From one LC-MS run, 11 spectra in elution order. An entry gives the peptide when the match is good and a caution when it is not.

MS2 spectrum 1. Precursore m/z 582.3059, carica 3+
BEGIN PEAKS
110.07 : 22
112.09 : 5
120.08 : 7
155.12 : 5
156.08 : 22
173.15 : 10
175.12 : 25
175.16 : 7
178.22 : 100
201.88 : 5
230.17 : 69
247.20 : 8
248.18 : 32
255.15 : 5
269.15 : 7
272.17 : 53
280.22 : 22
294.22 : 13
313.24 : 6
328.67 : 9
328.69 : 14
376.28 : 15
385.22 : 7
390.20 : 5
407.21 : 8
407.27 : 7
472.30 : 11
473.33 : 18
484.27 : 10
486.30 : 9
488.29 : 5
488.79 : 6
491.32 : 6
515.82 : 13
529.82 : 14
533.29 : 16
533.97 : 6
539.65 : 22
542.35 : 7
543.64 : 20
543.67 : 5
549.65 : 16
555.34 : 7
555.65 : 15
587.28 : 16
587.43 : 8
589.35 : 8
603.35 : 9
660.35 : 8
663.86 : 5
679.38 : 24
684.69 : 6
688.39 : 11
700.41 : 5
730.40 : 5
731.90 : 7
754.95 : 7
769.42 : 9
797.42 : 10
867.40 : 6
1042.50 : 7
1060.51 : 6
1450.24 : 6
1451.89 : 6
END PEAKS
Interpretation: [TMT6plex]-K[TMT6plex]PEASSFST[Phospho]PR
Confidence in the match: 90%
Other candidates: [TMT6plex]-K[TMT6plex]PEASSFS[Phospho]TPR, probability 10%
The site of the modification is ambiguous.
Bonds covered: 7 of 10; Taxon: Mus musculus; Stretches of unproven order: P2-E3, A4-S5, S8-T9
Explained peaks, assuming the first:
  230.17 intact tag
  272.17 y(2)
  175.12 y(1)
  549.65 p-H3PO4+++
  529.82 b(6)++
  294.22 b(1)++
  688.39 b(9)-H3PO4++
  486.30 b(5)++
  603.35 b(7)++
  587.43 b(1)
  120.08 F immonium
  407.27 b(3)++
  1060.51 y(10)-H3PO4
  112.09 R-NH3 immonium
  255.15 y(2)-NH3

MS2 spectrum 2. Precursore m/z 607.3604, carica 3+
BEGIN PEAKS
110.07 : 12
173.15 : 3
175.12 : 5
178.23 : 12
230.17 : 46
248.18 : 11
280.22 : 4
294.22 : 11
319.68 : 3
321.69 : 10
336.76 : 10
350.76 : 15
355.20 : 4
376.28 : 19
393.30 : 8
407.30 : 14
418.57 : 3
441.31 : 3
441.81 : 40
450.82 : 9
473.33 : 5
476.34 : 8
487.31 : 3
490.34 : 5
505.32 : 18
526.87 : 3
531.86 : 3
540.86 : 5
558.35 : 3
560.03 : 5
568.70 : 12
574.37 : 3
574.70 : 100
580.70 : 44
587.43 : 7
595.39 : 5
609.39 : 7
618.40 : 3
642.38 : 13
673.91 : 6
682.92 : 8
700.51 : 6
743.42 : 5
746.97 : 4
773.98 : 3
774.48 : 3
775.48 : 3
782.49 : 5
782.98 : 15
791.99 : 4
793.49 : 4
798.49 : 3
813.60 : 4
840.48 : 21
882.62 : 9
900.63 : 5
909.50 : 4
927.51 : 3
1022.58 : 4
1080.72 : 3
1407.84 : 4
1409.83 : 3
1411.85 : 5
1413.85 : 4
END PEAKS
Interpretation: [TMT6plex]-K[TMT6plex]LLS[Phospho]PTHEK[TMT6plex]
Confidence in the match: 99%
Bonds covered: 8 of 8; Taxon: Mus musculus; Stretches of unproven order: none
Explained peaks:
  574.70 p-H3PO4+++
  230.17 intact tag
  441.81 b(4)-H3PO4++
  840.48 y(5)
  376.28 y(1)
  505.32 y(2)
  350.76 b(2)++
  407.30 b(3)++
  642.38 y(3)
  110.07 H immonium
  294.22 b(1)++
  321.69 y(3)++
  882.62 b(4)-H3PO4
  587.43 b(1)
  609.39 b(7)-H3PO4++
  673.91 b(8)-H3PO4++
  700.51 b(2)
  540.86 b(6)-H3PO4++
  743.42 y(4)
  490.34 b(5)-H3PO4++
  1022.58 y(7)-H3PO4
  813.60 b(3)
  909.50 y(6)-H3PO4
  1080.72 b(6)-H3PO4
  487.31 y(2)-H2O

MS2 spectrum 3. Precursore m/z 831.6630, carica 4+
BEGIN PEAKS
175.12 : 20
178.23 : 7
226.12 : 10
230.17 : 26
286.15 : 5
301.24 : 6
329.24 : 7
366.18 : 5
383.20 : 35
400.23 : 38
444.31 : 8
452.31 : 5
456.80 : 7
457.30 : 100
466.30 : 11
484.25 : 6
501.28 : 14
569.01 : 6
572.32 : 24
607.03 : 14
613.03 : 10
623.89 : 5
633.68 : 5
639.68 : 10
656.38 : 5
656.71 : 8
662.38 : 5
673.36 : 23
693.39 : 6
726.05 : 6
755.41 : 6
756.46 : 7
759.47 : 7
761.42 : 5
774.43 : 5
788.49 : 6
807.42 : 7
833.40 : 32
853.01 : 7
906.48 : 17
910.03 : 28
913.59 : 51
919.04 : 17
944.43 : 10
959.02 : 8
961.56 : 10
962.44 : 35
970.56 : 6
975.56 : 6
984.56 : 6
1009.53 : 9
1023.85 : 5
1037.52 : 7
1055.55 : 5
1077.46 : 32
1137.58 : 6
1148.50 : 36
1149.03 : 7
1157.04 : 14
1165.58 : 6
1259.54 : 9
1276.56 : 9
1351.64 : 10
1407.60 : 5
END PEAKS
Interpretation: [TMT6plex]-VK[TMT6plex]SGT[Phospho]PPRPGSVTNMQADEC[Carbamidomethyl]TATPQR
Confidence in the match: 75%
Other candidates: [TMT6plex]-VK[TMT6plex]S[Phospho]GTPPRPGSVTNMQADEC[Carbamidomethyl]TATPQR, probability 20%
The site of the modification is ambiguous.
Taxon: Mus musculus
Explained peaks, assuming the first:
  457.30 b(5)-H3PO4++
  913.59 b(5)-H3PO4
  400.23 y(3)
  1148.50 y(10)
  962.44 y(8)
  383.20 y(3)-NH3
  833.40 y(7)
  1077.46 y(9)
  910.03 b(14)-H3PO4++
  230.17 intact tag
  572.32 y(5)
  673.36 y(6)
  175.12 y(1)
  501.28 y(4)
  1157.04 y(21)++
  639.68 b(14)+++
  944.43 y(8)-H2O
  226.12 internal-PQ
  1259.54 y(11)-NH3
  1276.56 y(11)
  959.02 b(14)++
  853.01 b(13)-H3PO4++
  329.24 b(1)
  975.56 b(15)-H3PO4++
  726.05 b(16)+++
  301.24 a(1)
  484.25 y(4)-NH3
  286.15 y(2)-NH3
  1407.60 y(12)

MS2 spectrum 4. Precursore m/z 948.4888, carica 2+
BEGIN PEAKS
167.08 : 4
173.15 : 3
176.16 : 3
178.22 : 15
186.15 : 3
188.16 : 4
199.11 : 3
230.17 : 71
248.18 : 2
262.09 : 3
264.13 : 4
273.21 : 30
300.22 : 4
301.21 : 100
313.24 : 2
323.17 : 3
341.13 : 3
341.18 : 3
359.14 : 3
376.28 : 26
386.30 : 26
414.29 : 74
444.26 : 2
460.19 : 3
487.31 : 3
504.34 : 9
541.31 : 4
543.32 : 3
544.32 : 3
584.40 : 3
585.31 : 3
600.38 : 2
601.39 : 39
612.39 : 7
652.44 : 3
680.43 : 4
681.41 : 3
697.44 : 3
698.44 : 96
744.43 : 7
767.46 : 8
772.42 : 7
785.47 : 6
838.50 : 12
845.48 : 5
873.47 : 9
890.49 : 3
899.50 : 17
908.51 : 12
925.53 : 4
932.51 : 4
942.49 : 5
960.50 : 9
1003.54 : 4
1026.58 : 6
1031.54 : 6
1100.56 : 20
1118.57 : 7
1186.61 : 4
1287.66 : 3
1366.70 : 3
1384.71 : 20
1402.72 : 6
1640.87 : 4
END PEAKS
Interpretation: [TMT6plex]-ALPTC[Carbamidomethyl]TSAS[Phospho]PPQK[TMT6plex]
Confidence in the match: 99%
Bonds covered: 11 of 12; Stretches of unproven order: P3-T4
Explained peaks:
  301.21 b(1)
  698.44 y(4)
  414.29 b(2)
  230.17 intact tag
  601.39 y(3)
  273.21 a(1)
  376.28 y(1)
  386.30 a(2)
  1384.71 y(11)-H3PO4
  1100.56 b(9)-H3PO4
  899.50 p-H3PO4++
  838.50 y(6)-H3PO4
  504.34 y(2)
  873.47 b(6)
  960.50 b(7)
  767.46 y(5)-H3PO4
  612.39 b(4)
  772.42 b(5)
  744.43 a(5)
  1026.58 y(8)-H3PO4
  1031.54 b(8)
  942.49 b(7)-H2O
  845.48 a(6)
  925.53 y(7)-H3PO4
  1003.54 a(8)
  680.43 y(4)-H2O
  1186.61 y(9)-H3PO4
  932.51 a(7)
  341.13 internal-PTC[Carbamidomethyl]-H2O
  1287.66 y(10)-H3PO4
  487.31 y(2)-NH3
  460.19 internal-PTC[Carbamidomethyl]T
  262.09 internal-TC[Carbamidomethyl]
  359.14 internal-PTC[Carbamidomethyl]
  323.17 internal-PPQ
  584.40 a(4)
  199.11 internal-PT
  681.41 y(4)-NH3

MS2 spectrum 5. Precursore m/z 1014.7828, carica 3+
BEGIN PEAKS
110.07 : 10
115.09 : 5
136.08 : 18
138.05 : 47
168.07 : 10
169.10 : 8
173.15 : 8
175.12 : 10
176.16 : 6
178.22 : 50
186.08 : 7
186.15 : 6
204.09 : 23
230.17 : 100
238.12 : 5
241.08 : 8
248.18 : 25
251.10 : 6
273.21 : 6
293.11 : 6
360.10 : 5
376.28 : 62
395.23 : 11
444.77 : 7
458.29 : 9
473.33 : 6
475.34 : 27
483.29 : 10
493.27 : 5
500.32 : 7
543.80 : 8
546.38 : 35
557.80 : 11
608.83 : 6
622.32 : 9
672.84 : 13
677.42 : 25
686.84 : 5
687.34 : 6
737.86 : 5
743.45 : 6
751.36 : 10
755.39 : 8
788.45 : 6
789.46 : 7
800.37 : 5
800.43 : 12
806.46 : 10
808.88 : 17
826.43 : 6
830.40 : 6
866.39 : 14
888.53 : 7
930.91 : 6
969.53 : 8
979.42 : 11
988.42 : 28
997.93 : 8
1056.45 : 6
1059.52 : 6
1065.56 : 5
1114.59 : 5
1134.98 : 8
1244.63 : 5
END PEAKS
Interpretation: [TMT6plex]-NRPGYVS[Phospho]EEEEDDEDYEMAVK[TMT6plex]
Confidence in the match: 99%
Bonds covered: 7 of 20; Taxon: Mus musculus; Stretches of unproven order: N1-R2, P3-D15
Explained peaks:
  230.17 intact tag
  376.28 y(1)
  546.38 y(3)
  988.42 b(15)-H3PO4++
  475.34 y(2)
  677.42 y(4)
  136.08 Y immonium
  808.88 b(12)-H3PO4++
  866.39 b(13)-H3PO4++
  800.43 b(5)-NH3
  557.80 b(8)-H3PO4++
  806.46 y(5)
  751.36 b(11)-H3PO4++
  483.29 b(2)-NH3
  622.32 b(9)-H3PO4++
  969.53 y(6)
  500.32 b(2)
  930.91 b(14)-H3PO4++
  687.34 b(10)-H3PO4++ isotope
  788.45 y(5)-H2O
  1114.59 b(8)-H3PO4
  493.27 b(7)-H3PO4++
  686.84 b(10)-H3PO4++
  360.10 internal-EDD

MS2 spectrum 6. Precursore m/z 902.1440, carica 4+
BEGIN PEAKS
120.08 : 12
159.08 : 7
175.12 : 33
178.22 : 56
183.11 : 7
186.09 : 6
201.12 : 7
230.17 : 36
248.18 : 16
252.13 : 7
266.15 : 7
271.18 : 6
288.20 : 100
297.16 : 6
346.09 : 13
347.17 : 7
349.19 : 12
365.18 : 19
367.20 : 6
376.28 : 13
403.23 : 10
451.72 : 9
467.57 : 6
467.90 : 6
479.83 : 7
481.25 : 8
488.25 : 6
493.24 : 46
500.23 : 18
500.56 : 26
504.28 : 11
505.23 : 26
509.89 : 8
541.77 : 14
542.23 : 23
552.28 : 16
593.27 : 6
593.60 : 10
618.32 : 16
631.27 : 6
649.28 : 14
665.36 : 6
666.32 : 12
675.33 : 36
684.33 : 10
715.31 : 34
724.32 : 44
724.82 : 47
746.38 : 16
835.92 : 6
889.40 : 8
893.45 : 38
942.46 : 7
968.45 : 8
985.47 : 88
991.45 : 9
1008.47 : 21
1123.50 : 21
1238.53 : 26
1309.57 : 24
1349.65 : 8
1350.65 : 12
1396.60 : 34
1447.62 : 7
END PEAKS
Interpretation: [TMT6plex]-C[Carbamidomethyl]DGSPRT[Phospho]PPST[Phospho]PPATANLSADDDFQNTDLR
Confidence in the match: 65%
Other candidates: [TMT6plex]-C[Carbamidomethyl]DGSPRT[Phospho]PPS[Phospho]TPPATANLSADDDFQNTDLR, probability 25%
The site of the modification is ambiguous.
Taxon: Mus musculus
Explained peaks, assuming the first:
  288.20 y(2)
  985.47 b(7)-H3PO4
  724.82 b(11)-H3PO4++ isotope
  493.24 b(7)-H3PO4++
  724.32 b(11)-H3PO4++
  893.45 y(7)
  230.17 intact tag
  1396.60 y(12)
  175.12 y(1)
  1238.53 y(10)
  505.23 b(2)
  1309.57 y(11)
  542.23 b(7)++
  1123.50 y(9)
  1008.47 y(8)
  365.18 y(6)-NH3++
  618.32 y(5)
  746.38 y(6)
  552.28 internal-PPATAN
  649.28 b(4)
  541.77 b(8)-H3PO4++
  346.09 internal-DDD
  120.08 F immonium
  504.28 y(4)
  403.23 y(3)
  451.72 b(6)++
  991.45 y(8)-NH3
  889.40 y(16)-H2O++
  266.15 internal-PPA
  1447.62 b(11)-H3PO4
  159.08 internal-SA
  183.11 internal-LS-H2O
  201.12 internal-LS
  631.27 b(4)-H2O
  271.18 y(2)-NH3
  186.09 internal-AN
  367.20 internal-PPAT

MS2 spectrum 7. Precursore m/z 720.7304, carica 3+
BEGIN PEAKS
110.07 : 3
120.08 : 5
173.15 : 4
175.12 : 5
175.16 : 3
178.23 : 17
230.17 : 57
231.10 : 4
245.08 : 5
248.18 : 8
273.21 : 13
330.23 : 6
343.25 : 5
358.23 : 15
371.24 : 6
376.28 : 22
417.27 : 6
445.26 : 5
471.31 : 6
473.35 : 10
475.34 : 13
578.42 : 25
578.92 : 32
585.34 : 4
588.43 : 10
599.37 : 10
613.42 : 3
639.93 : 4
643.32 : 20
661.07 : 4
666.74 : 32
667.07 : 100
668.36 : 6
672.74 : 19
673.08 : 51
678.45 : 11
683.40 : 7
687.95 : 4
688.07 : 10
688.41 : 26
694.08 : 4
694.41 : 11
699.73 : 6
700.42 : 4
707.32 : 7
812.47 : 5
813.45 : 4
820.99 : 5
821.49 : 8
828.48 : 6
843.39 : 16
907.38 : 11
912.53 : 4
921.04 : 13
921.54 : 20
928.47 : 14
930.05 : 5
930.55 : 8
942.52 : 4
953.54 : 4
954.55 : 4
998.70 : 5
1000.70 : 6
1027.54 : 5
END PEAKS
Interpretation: [TMT6plex]-QSM[Oxidation]DMS[Phospho]PIK[TMT6plex]IVK[TMT6plex]
Confidence in the match: 99%
Bonds covered: 8 of 11; Taxon: Mus musculus; Stretches of unproven order: M3-D4, M5-S6, P7-I8
Explained peaks:
  230.17 intact tag
  578.92 y(6)++ isotope
  578.42 y(6)++
  376.28 y(1)
  643.32 b(4)-CH4SO
  358.23 b(1)
  475.34 y(2)
  678.45 y(8)-H3PO4++
  907.38 b(6)-H3PO4
  588.43 y(3)
  473.35 y(4)++
  688.07 p-H3PO4+++
  707.32 b(4)
  330.23 a(1)
  417.27 a(2)
  445.26 b(2)

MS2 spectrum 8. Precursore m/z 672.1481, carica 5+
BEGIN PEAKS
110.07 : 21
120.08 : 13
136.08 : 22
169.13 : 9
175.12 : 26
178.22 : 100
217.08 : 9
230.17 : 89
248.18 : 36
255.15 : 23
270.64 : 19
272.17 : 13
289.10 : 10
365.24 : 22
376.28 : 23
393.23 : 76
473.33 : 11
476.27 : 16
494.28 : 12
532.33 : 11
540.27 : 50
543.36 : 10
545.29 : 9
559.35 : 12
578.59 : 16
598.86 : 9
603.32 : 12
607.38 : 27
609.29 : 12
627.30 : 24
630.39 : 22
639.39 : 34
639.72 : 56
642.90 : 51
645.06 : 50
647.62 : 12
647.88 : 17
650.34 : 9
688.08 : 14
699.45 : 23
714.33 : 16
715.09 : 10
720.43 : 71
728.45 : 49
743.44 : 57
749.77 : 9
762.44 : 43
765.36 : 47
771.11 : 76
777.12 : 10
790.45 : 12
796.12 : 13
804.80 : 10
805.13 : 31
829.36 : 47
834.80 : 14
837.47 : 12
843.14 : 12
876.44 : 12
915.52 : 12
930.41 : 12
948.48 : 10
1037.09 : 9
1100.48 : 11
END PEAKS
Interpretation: [TMT6plex]-YM[Oxidation]SSDTTS[Phospho]PELREHLAQK[TMT6plex]PVFLPR
Confidence in the match: 85%
Other candidates: [TMT6plex]-YM[Oxidation]SSDTT[Phospho]SPELREHLAQK[TMT6plex]PVFLPR, probability 15%
The site of the modification is ambiguous.
Bonds covered: 17 of 23; Taxon: Mus musculus; Stretches of unproven order: T7-S8, L11-H14, P19-V20, F21-L22
Explained peaks, assuming the first:
  230.17 intact tag
  393.23 b(1)
  720.43 y(16)+++
  642.90 y(9)++
  645.06 y(14)+++
  540.27 b(2)
  728.45 y(6)
  829.36 b(5)
  765.36 b(5)-CH4SO
  607.38 y(8)++
  175.12 y(1)
  627.30 b(3)
  255.15 y(2)-NH3
  699.45 y(10)++
  136.08 Y immonium
  365.24 a(1)
  110.07 H immonium
  714.33 b(4)
  476.27 b(2)-CH4SO
  688.08 y(15)+++
  272.17 y(2)
  120.08 F immonium
  609.29 b(3)-H2O
  930.41 b(6)
  532.33 y(4)
  1100.48 b(8)-H3PO4
  543.36 y(7)++
  217.08 internal-DT
  650.34 b(4)-CH4SO

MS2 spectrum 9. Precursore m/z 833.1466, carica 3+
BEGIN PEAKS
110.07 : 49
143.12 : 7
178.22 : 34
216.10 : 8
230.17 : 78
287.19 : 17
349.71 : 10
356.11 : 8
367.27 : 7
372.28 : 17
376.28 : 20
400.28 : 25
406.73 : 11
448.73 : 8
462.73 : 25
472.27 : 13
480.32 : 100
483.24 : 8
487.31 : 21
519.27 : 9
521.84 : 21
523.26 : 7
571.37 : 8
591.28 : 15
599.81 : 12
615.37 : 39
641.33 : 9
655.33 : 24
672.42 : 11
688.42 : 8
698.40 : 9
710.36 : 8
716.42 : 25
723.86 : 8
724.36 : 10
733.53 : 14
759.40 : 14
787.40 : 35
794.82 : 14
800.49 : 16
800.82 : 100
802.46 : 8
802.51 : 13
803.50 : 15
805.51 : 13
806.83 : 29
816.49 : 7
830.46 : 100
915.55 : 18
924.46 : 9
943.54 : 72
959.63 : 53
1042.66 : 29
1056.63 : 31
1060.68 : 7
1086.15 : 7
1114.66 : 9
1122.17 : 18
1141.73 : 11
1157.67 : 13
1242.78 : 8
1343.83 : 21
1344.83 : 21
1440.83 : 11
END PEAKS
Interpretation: [TMT6plex]-GISQTNLITTVT[Phospho]PEK[TMT6plex]K[TMT6plex]
Confidence in the match: 99%
Bonds covered: 12 of 15; Stretches of unproven order: T10-T12, P13-E14
Explained peaks:
  830.46 b(6)
  480.32 y(4)++
  230.17 intact tag
  943.54 b(7)
  959.63 y(4)
  615.37 b(4)
  1056.63 b(8)
  1042.66 y(5)-H3PO4
  716.42 b(5)
  400.28 b(2)
  521.84 y(5)-H3PO4++
  487.31 b(3)
  1344.83 y(8)-H3PO4 isotope
  1343.83 y(8)-H3PO4
  376.28 y(1)
  915.55 a(7)
  372.28 a(2)
  287.19 b(1)
  800.49 p-H3PO4+++
  733.53 y(2)
  1157.67 b(9)
  1440.83 b(12)-H3PO4
  1141.73 y(6)-H3PO4
  672.42 y(8)-H3PO4++
  698.40 b(5)-H2O
  571.37 y(6)-H3PO4++
  1242.78 y(7)-H3PO4
  216.10 internal-SQ
  802.46 a(6)
  688.42 a(5)
  367.27 y(2)++

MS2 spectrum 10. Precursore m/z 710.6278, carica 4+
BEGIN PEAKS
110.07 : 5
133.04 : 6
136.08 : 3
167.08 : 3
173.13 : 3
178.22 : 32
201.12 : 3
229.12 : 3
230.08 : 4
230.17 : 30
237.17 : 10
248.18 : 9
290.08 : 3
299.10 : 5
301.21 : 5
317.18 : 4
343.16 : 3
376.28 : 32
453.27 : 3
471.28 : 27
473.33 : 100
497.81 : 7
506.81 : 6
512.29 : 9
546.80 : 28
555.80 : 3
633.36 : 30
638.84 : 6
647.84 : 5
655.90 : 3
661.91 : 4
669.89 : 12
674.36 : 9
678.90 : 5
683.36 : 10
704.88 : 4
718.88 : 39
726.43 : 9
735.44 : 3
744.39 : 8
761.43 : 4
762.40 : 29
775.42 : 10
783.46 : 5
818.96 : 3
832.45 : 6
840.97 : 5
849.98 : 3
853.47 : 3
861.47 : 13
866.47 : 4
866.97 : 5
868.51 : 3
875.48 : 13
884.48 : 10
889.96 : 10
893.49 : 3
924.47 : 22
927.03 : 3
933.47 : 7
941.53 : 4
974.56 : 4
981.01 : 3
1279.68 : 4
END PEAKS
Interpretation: [TMT6plex]-ATS[Phospho]PK[TMT6plex]SPSAALNDSLVEC[Carbamidomethyl]PK[TMT6plex]
Confidence in the match: 80%
Other candidates: [TMT6plex]-AT[Phospho]SPK[TMT6plex]SPSAALNDSLVEC[Carbamidomethyl]PK[TMT6plex], probability 10%
The site of the modification is ambiguous.
Taxon: Mus musculus
Explained peaks, assuming the first:
  473.33 y(2)
  718.88 b(10)++
  376.28 y(1)
  230.17 intact tag
  633.36 y(3)
  762.40 y(4)
  546.80 b(6)-H2O++
  471.28 b(3)-H3PO4
  924.47 b(14)-H2O++
  861.47 y(5)
  669.89 b(10)-H3PO4++
  775.42 b(11)++
  237.17 y(2)++
  889.96 b(13)++
  683.36 b(9)++
  884.48 b(14)-H3PO4++
  512.29 b(5)++
  674.36 b(9)-H2O++
  726.43 b(11)-H3PO4++
  744.39 y(4)-H2O
  933.47 b(14)++
  638.84 b(8)-H2O++
  506.81 b(6)-H3PO4++
  133.04 C(cam) immonium
  832.45 b(12)++
  840.97 b(13)-H3PO4++
  647.84 b(8)++
  301.21 b(1)
  783.46 b(12)-H3PO4++
  317.18 y(3)++
  230.08 internal-ND
  974.56 y(6)
  201.12 internal-SL
  555.80 b(6)++
  981.01 b(15)-H2O++
  343.16 internal-LND
  173.13 internal-SL-CO
  229.12 internal-VE
  290.08 internal-EC[Carbamidomethyl]

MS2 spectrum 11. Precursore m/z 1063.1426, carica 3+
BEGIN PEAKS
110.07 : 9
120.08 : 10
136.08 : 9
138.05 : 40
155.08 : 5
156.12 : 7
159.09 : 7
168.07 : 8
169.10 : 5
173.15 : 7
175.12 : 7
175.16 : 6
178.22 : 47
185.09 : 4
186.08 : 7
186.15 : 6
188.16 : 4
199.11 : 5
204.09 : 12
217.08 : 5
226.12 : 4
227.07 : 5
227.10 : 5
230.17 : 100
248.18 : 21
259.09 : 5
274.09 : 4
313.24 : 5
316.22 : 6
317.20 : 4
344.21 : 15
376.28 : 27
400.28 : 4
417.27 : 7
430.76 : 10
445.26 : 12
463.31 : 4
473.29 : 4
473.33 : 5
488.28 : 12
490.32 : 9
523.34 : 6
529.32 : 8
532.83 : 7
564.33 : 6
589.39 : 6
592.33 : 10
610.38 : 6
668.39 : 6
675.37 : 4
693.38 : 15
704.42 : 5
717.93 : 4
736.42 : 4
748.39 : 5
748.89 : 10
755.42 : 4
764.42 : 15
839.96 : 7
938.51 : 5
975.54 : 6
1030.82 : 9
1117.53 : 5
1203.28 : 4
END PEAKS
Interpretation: [TMT6plex]-NTFTAWS[Phospho]EEDSDYEIDDRDVNK[TMT6plex]
Confidence in the match: 65%
Other candidates: [TMT6plex]-NTFTAWSEEDS[Phospho]DYEIDDRDVNK[TMT6plex], probability 25%; [TMT6plex]-NTFTAWSEEDSDY[Phospho]EIDDRDVNK[TMT6plex], probability 5%
The site of the modification is ambiguous.
Taxon: Mus musculus
Explained peaks, assuming the first:
  230.17 intact tag
  376.28 y(1)
  764.42 b(5)
  693.38 b(4)
  344.21 b(1)
  445.26 b(2)
  488.28 y(6)++
  120.08 F immonium
  430.76 y(5)++
  592.33 b(3)
  748.89 y(10)++ isotope
  136.08 Y immonium
  490.32 y(2)
  417.27 a(2)
  159.09 W immonium
  975.54 y(6)
  316.22 a(1)
  589.39 y(3)
  564.33 a(3)
  748.39 y(10)++
  704.42 y(4)
  675.37 b(4)-H2O
  736.42 a(5)
  473.29 y(2)-NH3

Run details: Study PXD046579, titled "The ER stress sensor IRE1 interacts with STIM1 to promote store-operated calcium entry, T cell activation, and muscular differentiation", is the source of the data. The sample material stems from Mus musculus. Phosphoproteomic comparison of IRE1 knockout mouse embryonic fibroblasts with knockout cells re-expressing HA-tagged IRE1, grown in 25 mM glucose medium. Biological replicates of both genotypes were TMT-labelled, pooled and analysed in a single multiplexed run after phosphopeptide enrichment. Recorded for this sample: strain: mouse embryonic fibroblasts; material: cells; medium: 25 mM glucose medium; extract: Fe-NTA phosphopeptide enrichment; mixed genotypes: IRE1 knockout and IRE1 knockout with IRE1-HA re-expression. Protein cleavage by trypsin. Instrument: Orbitrap Fusion Lumos (fragmentation by HCD).